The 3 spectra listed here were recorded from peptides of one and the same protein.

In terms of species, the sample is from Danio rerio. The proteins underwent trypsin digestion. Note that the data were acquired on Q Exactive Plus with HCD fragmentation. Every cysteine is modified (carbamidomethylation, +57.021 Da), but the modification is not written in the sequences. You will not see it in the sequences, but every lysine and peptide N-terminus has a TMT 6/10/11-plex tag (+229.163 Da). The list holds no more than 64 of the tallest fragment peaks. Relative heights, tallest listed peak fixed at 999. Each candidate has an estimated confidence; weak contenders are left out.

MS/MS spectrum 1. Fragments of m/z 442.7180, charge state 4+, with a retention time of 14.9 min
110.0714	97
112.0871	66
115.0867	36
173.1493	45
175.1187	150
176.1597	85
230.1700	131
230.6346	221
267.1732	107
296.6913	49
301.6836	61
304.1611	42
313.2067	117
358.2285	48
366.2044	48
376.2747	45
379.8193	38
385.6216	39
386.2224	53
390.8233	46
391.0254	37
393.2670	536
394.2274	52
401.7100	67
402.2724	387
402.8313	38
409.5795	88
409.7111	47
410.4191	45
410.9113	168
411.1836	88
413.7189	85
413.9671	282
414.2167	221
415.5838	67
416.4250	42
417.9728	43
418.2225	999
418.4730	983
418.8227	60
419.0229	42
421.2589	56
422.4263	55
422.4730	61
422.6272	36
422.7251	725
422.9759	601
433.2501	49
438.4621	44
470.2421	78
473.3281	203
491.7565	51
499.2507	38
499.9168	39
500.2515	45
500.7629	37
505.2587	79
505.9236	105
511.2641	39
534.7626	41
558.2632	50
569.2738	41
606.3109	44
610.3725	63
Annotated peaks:
* 175.1187 = y(1) +R
* 304.1611 = y(2) +E
* 230.6346 = y(3)++ +R
* 401.7100 = y(6)++ +NLD
* 470.2421 = y(7)++ +H
* 534.7626 = y(8)++ +E
* 267.1732 = b(2)++ +FR
* 558.2632 = y(4)-NH3
* 569.2738 = y(9)-H3PO4++
* 301.6836 = b(3)-H3PO4++
* 366.2044 = b(4)-H3PO4++
* 491.7565 = b(6)-H3PO4++
* 418.2225 = precursor-H3PO4++++
* 438.4621 = precursor-NH3++++
* 110.0714 = immonium H
* 112.0871 = immonium R-NH3
* 230.1700 = whole tag
* 418.4730 = precursor-H3PO4++++ isotope
Likeliest peptide: FRS(ph)EHNLDRER (0.99)

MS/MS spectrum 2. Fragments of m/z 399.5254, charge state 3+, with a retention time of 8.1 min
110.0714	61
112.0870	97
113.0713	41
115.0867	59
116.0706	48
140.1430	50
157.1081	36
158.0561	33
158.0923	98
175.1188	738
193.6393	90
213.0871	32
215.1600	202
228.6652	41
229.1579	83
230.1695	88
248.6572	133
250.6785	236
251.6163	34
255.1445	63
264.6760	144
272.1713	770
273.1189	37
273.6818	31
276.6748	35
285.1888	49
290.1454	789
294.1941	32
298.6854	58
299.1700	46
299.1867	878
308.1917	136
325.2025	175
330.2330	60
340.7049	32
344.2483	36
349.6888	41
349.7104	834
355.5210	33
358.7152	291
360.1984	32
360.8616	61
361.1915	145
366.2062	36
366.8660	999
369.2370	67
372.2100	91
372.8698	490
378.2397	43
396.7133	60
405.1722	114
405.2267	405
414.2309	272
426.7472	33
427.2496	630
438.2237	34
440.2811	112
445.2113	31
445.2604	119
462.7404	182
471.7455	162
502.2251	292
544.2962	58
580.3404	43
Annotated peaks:
* 175.1188 = y(1) +R
* 290.1454 = y(2) +D
* 405.1722 = y(3) +D
* 502.2251 = y(4) +P
* 251.6163 = y(4)++
* 193.6393 = b(1)++ +R
* 229.1579 = b(2)++ +A
* 264.6760 = b(3)++ +A
* 157.1081 = y(1)-H2O
* 158.0923 = y(1)-NH3
* 273.1189 = y(2)-NH3
* 440.2811 = b(2)-NH3
* 299.1867 = b(4)-H3PO4++
* 405.2267 = b(6)-H3PO4++
* 445.2113 = b(6)-H2O++
* 462.7404 = b(7)-H3PO4++
* 366.8660 = precursor-H3PO4+++
* 213.0871 = int(PD)
* 112.0870 = immonium R-NH3
* 230.1695 = whole tag
Likeliest peptide: RAAS(ph)PDDR (0.99)

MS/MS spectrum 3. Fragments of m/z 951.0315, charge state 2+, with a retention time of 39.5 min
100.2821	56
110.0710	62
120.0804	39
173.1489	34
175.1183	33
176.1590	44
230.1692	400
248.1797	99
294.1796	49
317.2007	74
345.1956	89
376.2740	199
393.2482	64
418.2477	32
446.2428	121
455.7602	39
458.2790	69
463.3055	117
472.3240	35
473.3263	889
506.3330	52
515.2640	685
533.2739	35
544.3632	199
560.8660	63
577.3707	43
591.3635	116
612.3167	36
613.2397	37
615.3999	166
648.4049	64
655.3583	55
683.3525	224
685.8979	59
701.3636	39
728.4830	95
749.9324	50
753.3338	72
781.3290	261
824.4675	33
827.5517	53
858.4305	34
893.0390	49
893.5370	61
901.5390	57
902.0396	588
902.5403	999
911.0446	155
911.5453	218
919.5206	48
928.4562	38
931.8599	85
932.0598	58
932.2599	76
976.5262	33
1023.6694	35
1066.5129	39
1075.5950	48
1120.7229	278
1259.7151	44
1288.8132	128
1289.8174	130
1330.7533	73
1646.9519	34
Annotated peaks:
* 376.2740 = y(1) +K
* 473.3263 = y(2) +P
* 544.3632 = y(3) +A
* 615.3999 = y(4) +A
* 728.4830 = y(5) +I
* 827.5517 = y(6) +V
* 1023.6694 = y(8) +PV
* 1120.7229 = y(9) +P
* 560.8660 = y(9)++
* 1288.8132 = y(11) +PA
* 317.2007 = b(1) +S
* 446.2428 = b(2) +E
* 613.2397 = b(3) +S(ph)
* 781.3290 = b(5) +PA
* 515.2640 = b(3)-H3PO4
* 612.3167 = b(4)-H3PO4
* 683.3525 = b(5)-H3PO4
* 976.5262 = b(8)-H3PO4
* 1075.5950 = b(9)-H3PO4
* 1259.7151 = b(11)-H3PO4
* 1330.7533 = b(12)-H3PO4
* 418.2477 = a(2)
* 753.3338 = a(5)
* 902.0396 = precursor-H3PO4++
* 294.1796 = int(PPV)
* 393.2482 = int(PPVV)
* 506.3330 = int(PPVVI)
* 577.3707 = int(PPVVIA)
* 230.1692 = whole tag
* 902.5403 = precursor-H3PO4++ isotope
* 1289.8174 = y(11) isotope
Likeliest peptide: SES(ph)PAPPVVIAAPK (0.99)

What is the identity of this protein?
Tight junction protein ZO-2a isoform X1 (tjp2a, A0A8M3B637).

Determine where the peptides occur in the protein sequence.
RAASPDDR (188-195), FRSEHNLDRER (314-324), SESPAPPVVIAAPK (574-587).

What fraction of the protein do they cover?
Residues covered: 33; residues in the protein: 1280; coverage: 3%.